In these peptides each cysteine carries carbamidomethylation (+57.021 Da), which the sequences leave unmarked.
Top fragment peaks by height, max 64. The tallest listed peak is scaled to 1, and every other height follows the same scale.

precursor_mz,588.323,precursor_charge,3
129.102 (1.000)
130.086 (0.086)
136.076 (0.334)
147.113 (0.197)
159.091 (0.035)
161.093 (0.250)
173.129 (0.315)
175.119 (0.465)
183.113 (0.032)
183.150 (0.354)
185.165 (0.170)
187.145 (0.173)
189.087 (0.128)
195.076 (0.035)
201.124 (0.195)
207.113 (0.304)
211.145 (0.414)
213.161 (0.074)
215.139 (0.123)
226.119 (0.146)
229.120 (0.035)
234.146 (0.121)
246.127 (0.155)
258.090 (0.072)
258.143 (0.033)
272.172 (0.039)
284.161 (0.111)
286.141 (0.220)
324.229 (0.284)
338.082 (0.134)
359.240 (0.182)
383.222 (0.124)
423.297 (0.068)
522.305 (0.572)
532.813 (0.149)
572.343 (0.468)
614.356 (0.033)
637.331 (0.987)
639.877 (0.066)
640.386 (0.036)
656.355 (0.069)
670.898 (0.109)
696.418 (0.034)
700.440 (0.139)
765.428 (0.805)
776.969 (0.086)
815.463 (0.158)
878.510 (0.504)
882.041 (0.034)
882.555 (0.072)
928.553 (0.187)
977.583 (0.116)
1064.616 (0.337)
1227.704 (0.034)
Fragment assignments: y1 +R at 175.12 | y3 +IA at 359.24 | y4 +Y at 522.31 | y5 +D at 637.33 | y6 +K at 765.43 | y6++ at 383.22 | y7 +I at 878.51 | y8 +V at 977.58 | y9 +S at 1064.62 | y9++ at 532.81 | y11++ +TL at 639.88 | y12++ +L at 696.42 | b2-NH3 at 195.08 | int. LS-CO at 173.13 | int. LS-H2O at 183.11 | int. VI-CO at 185.17 | int. LT-CO at 187.15 | int. LS at 201.12 | int. VI at 213.16 | int. LT at 215.14 | int. PC at 258.09 | Imm-Y at 136.08
Best hit: NPCLTLSVIKDYIAR [99%]
Calculated mass: 1761.9447 Da
Matched intensity: 51%
Precursor neutral mass: 1761.947 Da

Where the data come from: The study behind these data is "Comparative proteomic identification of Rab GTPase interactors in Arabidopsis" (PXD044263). Organism of origin: Arabidopsis thaliana. Conditions of this sample: strain: Col-0; material: roots; treatment: naphthyl acetic acid; dose: 5 µM; time: 3 days after treatment (17 days growth); medium: 0.3x Murashige and Skoog, 1% sucrose, liquid; extract: anti-GFP co-immunoprecipitation of crosslinked microsomes. The proteins were cleaved with trypsin. Data acquired on Q Exactive.